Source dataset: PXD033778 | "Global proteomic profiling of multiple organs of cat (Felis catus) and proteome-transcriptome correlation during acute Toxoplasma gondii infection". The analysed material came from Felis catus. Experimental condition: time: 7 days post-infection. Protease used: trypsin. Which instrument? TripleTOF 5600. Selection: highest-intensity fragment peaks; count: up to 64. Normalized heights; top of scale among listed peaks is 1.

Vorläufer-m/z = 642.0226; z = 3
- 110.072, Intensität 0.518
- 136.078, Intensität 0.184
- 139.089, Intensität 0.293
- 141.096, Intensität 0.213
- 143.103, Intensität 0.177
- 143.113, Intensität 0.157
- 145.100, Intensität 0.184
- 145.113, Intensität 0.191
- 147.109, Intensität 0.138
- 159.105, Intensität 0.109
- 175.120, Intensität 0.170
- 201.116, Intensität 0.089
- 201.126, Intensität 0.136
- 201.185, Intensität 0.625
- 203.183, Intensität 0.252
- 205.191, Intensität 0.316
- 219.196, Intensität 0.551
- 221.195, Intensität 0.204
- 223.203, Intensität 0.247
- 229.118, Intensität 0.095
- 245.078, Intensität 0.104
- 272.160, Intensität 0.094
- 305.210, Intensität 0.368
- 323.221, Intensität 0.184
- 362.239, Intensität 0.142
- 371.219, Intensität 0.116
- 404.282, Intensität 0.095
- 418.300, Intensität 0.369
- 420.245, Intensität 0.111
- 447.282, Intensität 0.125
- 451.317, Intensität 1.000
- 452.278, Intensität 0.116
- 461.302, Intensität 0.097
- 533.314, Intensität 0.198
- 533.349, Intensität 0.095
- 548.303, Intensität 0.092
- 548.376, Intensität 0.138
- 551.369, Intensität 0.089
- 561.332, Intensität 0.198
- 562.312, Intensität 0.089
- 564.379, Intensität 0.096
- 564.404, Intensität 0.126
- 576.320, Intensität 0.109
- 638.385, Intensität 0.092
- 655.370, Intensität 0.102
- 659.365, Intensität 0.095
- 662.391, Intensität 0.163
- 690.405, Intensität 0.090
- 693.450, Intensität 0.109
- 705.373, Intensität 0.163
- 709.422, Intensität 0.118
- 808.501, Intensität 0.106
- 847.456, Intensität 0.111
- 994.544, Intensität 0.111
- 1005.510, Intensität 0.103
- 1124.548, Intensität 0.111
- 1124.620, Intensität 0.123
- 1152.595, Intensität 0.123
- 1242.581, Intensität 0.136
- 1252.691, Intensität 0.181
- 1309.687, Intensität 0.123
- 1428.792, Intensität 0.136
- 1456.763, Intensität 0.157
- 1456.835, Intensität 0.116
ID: (itraq8)-FVSAIDGMHPNK(itraq8)
Match probability: 90%
Formula: C72[13C]14H138N22[15N]2O23S
Precursor mass error: -2.0 ppm
Backbone bonds with an ion: 5 of 11
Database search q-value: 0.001
Species: Felis catus
Neutral mass: 1923.046 Da
Residues the ladder does not order: V2-S3, I5-G7, M8-N11
Annotation:
m/z 451.317: y1
m/z 110.072: imm H
m/z 305.210: intact tag
m/z 709.422: b4
m/z 452.278: b1
m/z 994.544: b7
m/z 533.349: b2-H2O
m/z 638.385: b3